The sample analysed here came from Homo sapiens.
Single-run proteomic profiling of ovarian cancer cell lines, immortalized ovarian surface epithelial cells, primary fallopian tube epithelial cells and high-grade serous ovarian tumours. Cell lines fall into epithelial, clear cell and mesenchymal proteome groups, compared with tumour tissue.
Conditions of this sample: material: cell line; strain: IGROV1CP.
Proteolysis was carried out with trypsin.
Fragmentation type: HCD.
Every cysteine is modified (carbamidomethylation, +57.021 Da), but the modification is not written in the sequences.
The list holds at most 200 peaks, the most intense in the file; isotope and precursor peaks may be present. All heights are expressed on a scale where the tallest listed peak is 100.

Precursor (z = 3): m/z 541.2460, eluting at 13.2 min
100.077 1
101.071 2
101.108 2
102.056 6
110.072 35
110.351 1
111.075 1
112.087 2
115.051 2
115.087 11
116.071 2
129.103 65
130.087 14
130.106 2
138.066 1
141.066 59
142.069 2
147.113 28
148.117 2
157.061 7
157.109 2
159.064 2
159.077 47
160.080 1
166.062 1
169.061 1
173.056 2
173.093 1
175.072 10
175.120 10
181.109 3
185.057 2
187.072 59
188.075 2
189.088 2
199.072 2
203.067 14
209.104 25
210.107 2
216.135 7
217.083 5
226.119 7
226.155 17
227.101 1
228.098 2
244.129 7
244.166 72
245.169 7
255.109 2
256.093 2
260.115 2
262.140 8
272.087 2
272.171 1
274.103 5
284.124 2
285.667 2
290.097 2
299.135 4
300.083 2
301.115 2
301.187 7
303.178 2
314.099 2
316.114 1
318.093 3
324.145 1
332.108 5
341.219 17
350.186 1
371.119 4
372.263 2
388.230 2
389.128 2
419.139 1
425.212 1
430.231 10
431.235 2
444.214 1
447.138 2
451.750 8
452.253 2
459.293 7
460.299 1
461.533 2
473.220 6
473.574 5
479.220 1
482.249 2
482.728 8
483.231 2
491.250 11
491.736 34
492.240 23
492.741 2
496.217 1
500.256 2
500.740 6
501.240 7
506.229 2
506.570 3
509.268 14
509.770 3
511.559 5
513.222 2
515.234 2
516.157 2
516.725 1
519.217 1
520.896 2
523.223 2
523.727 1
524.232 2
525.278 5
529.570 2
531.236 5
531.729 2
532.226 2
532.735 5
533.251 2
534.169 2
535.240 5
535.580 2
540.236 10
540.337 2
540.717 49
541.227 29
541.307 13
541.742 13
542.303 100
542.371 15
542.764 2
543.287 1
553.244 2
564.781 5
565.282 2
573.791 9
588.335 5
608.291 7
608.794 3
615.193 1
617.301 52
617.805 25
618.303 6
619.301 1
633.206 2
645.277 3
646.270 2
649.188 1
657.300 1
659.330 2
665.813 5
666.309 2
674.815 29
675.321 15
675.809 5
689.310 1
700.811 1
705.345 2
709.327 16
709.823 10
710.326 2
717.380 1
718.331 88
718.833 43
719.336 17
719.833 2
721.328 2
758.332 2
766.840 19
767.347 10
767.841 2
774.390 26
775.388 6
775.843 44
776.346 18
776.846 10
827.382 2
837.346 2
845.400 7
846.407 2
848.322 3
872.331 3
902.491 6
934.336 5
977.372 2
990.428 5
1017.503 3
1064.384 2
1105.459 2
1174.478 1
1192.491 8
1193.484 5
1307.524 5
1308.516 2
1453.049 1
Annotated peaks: 101.108: imm K; 102.056: imm E; 129.103: y1-H2O; 130.087: y1-NH3; 130.106: y1-H2O isotope; 147.113: y1; 148.117: y1 isotope; 159.077: a2; 160.080: a2 isotope; 169.061: b2-H2O; 175.072: DS-CO internal; 185.057: DS-H2O internal; 187.072: b2; 188.075: b2 isotope; 189.088: SE-CO internal; 199.072: SE-H2O internal; 203.067: DS internal; 216.135: SK internal; 217.083: SE internal; 226.155: y2-H2O; 244.129: DK internal; 244.166: y2; 245.169: y2 isotope; 256.093: b3-H2O; 272.087: SDS-H2O internal; 274.103: b3; 285.667: y5-H2O 2+; 290.097: SDS internal; 300.083: DSD-H2O internal; 314.099: DSE-H2O internal; 316.114: GEE internal; 318.093: DSD internal; 332.108: DSE internal; 350.186: y6-H2O 2+; 371.119: b4-H2O; 372.263: y3; 389.128: b4; 419.139: SDSE internal; 447.138: DSED internal; 451.750: y8 2+; 452.253: y8 2+ isotope; 459.293: y4; 460.299: y4 isotope; 479.220: y13 3+; 500.256: y9-H2O 2+; 509.268: y9 2+; 509.770: y9 2+ isotope; 535.240: precursor-H2O 3+; 564.781: y10-H2O 2+; 565.282: y10-H2O 2+ isotope; 573.791: y10 2+; 588.335: y5; 608.291: y11-H2O 2+; 608.794: y11-H2O 2+ isotope; 617.301: y11 2+; 617.805: y11 2+ isotope; 618.303: y11 2+ 2nd isotope; 665.813: y12-H2O 2+; 666.309: y12-H2O 2+ isotope; 674.815: y12 2+; 675.321: y12 2+ isotope; 709.327: y13-H2O 2+; 709.823: y13-H2O 2+ isotope; 710.326: y13-H2O 2+ 2nd isotope; 717.380: y6; 718.331: y13 2+; 718.833: y13 2+ isotope; 719.336: y13 2+ 2nd isotope; 719.833: y13 2+ 3rd isotope; 766.840: y14-H2O 2+; 767.347: y14-H2O 2+ isotope; 774.390: y7; 775.388: y7 isotope; 775.843: y14 2+; 776.346: y14 2+ isotope; 776.846: y14 2+ 2nd isotope; 848.322: b8; 902.491: y8; 1017.503: y9
Top candidate: ADSDSEDKGEESKPK
Certainty: 99%
Not ruled out: none
Precursor mass error: +2.9 ppm
Protein's organism: Homo sapiens
Precursor neutral mass: 1620.716 Da
Residues whose order the peaks leave open: none